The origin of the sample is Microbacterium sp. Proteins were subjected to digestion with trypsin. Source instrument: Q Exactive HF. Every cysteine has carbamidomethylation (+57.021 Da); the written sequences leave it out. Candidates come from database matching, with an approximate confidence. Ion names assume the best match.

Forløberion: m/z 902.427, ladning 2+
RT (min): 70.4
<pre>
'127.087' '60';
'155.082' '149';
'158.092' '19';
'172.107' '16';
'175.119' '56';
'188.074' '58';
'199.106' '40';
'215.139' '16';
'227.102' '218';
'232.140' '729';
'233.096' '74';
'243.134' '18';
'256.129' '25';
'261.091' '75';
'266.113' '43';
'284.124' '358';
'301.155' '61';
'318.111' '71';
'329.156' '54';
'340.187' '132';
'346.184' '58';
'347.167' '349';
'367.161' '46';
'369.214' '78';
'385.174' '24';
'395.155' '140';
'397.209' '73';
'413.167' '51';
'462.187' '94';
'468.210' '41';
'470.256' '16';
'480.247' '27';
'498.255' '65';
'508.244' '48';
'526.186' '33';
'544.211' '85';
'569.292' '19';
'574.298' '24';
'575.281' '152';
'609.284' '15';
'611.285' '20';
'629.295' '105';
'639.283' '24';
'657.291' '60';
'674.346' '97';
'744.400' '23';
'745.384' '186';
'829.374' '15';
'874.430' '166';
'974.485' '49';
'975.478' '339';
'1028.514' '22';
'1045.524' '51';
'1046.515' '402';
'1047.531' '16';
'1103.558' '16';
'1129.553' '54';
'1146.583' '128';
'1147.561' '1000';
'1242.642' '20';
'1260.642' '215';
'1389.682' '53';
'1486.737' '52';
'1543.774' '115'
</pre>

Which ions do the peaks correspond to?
{"y1": 175.119, "y2": 232.140, "y3": 347.167, "y5": 575.281, "y6": 674.346, "y7": 745.384, "y8": 874.430, "y9": 975.478, "y10": 1046.515, "y11": 1147.561, "y12": 1260.642, "y13": 1389.682, "y14": 1486.737, "y15": 1543.774, "b2": 261.091, "b3": 318.111, "b5": 544.211, "b6": 657.291, "b8": 829.374, "y1-NH3": 158.092, "y3-H2O": 329.156, "y11-H2O": 1129.553, "y12-H2O": 1242.642, "b6-H2O": 639.283, "a2": 233.096, "a6": 629.295, "int. GP-CO": 127.087, "int. GP": 155.082, "int. PE-CO": 199.106, "int. IT": 215.139, "int. PE": 227.102, "int. EI": 243.134, "int. EGP-H2O": 266.113, "int. EGP": 284.124, "int. PEI": 340.187, "int. GPEI": 397.209, "int. EGPE": 413.167}

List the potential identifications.
* MEGPEITATEAVLDN[Deamidated]GR	high, 99%

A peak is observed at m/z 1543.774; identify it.
For m/z 1543.774, the assignment is y15: the last 15 residues (GPEITATEAVLDNGR), charge 1+.

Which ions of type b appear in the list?
b2, b3, b5, b6 and b8.